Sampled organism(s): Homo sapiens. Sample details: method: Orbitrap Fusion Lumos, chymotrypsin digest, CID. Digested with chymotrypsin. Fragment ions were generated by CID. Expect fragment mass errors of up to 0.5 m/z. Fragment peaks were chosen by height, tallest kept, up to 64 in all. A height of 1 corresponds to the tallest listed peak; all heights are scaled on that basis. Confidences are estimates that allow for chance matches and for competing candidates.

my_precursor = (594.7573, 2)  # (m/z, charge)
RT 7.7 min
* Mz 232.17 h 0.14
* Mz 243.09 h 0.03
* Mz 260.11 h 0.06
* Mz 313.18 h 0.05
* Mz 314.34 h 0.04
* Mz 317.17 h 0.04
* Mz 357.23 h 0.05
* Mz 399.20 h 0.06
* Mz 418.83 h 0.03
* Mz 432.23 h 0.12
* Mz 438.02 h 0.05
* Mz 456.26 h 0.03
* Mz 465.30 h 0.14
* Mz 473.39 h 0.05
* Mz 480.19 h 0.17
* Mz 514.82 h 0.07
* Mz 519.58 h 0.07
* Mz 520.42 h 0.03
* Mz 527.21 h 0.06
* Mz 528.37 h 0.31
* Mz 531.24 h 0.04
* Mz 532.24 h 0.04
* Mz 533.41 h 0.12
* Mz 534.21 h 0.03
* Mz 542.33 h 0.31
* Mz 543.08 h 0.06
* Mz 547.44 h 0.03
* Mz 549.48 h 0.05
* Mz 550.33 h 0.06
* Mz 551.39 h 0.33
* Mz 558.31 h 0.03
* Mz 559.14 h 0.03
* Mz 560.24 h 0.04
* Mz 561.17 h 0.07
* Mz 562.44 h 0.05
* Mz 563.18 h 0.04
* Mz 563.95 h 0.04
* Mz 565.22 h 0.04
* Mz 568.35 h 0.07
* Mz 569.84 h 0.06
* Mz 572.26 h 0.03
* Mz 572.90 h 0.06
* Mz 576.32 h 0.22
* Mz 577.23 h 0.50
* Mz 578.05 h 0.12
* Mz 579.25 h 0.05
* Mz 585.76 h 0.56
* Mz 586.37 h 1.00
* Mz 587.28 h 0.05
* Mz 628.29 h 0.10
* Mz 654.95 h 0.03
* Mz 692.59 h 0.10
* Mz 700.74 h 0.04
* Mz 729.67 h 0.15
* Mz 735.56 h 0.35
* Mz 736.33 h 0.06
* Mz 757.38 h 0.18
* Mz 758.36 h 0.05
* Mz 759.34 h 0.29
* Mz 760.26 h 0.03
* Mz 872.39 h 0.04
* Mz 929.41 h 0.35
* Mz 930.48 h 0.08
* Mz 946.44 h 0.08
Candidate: C[Carbamidomethyl]VGDETQRHS
Conf.: 0.99
Precursor mass error: +0.9 ppm | Intensity explained: 32% | Protein match: Complement C1r subcomponent-like protein (C1RL, Q9NZP8) | Organism: Homo sapiens | Neutral mass: 1187.500 Da | Specificity: one end was not made by the enzyme
Matched peaks: precursor-H2O++ 585.76; y8+ 929.41; b9++ 542.33; y6+ 757.38; y8++ 465.30; a2+ 232.17; b4+ 432.23; y5+ 628.29; y8+ isotope 930.48; b8+ 946.44; b5+ 561.17; y4+ 527.21; y3+ 399.20; b2+ 260.11; y6+ isotope 758.36; b3+ 317.17; y7+ 872.39; y2+ 243.09